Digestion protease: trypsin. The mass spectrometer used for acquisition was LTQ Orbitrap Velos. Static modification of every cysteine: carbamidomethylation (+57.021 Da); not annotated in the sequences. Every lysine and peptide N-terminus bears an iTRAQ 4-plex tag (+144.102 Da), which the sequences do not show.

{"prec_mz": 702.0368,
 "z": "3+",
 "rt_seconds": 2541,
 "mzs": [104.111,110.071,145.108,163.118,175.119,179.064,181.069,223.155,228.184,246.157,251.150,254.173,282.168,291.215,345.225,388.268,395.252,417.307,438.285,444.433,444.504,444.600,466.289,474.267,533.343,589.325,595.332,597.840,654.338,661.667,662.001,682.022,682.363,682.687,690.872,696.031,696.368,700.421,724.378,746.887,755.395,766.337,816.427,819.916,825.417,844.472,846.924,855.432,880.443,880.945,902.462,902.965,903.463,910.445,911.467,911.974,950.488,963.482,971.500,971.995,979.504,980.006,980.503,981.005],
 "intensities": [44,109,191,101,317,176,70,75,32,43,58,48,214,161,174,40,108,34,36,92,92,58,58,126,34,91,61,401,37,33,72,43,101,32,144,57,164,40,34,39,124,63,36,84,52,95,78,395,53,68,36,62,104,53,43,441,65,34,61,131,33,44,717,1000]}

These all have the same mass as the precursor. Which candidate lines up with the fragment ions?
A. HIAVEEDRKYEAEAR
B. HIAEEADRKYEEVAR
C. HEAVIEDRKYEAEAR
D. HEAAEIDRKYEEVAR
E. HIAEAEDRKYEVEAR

B
Tally of matched b and y ions: 8 for A, 17 for B, 4 for C, 9 for D and 13 for E.

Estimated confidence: 99%
Interpreted peaks: 110.071 -> imm(H) | 145.108 -> intact tag | 175.119 -> y1 | 246.157 -> y2 | 254.173 -> a1 | 282.168 -> b1 | 345.225 -> y3 | 395.252 -> b2 | 466.289 -> b3 | 474.267 -> y4 | 589.325 -> y8-NH3 2+ | 595.332 -> b4 | 597.840 -> y8 2+ | 682.363 -> y10-NH3 2+ | 690.872 -> y10 2+ | 696.031 -> parent-H2O 3+ | 696.368 -> parent-NH3 3+ | 724.378 -> b5 | 746.887 -> y11-NH3 2+ | 755.395 -> y11 2+ | 819.916 -> y12 2+ | 846.924 -> y13-NH3 2+ | 855.432 -> y13 2+ | 880.443 -> b12 2+ | 880.945 -> b12 2+ 13C | 902.965 -> y14-H2O 2+ | 903.463 -> y14-NH3 2+ | 910.445 -> b7 | 911.974 -> y14 2+